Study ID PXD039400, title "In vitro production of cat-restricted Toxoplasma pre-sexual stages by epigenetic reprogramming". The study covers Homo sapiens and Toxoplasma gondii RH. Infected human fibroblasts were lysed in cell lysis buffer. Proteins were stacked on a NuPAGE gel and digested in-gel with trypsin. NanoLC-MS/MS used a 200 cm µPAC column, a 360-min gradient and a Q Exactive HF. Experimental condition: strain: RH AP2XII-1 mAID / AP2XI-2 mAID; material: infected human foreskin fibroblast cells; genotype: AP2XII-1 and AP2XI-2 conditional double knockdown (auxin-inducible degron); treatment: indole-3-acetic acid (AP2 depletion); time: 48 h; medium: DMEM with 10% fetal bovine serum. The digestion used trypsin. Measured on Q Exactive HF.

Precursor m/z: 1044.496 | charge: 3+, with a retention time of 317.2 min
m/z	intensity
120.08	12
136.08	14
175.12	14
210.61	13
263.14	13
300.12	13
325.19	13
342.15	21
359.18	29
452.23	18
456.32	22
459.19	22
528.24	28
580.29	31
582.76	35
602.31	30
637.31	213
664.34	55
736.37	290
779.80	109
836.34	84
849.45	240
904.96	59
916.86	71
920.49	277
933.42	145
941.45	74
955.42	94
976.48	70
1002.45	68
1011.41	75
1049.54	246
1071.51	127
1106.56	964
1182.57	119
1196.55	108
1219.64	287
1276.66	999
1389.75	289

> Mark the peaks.
y13 = 1276.66; y11 = 1106.56; y7 = 736.37; y14 = 1389.75; y12 = 1219.64; y9 = 920.49; y10 = 1049.54; y8 = 849.45; y6 = 637.31; b13^2 = 779.80; b14^2 = 836.34; y5 = 580.29; b3 = 359.18; b3-17 = 342.15; y1 = 175.12; immonium Y = 136.08; immonium F = 120.08

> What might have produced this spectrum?
NPFSDEKDEM[+15.9949]YGELALGLGEAIVGNYAGR
Estimated confidence: 99%

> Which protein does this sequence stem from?
Alpha-glucan water dikinase 1, putative (BN1205_031610, A0A0F7V3N2, Toxoplasma gondii), residues 1567 to 1595; number of other genes with the same peptide: 1.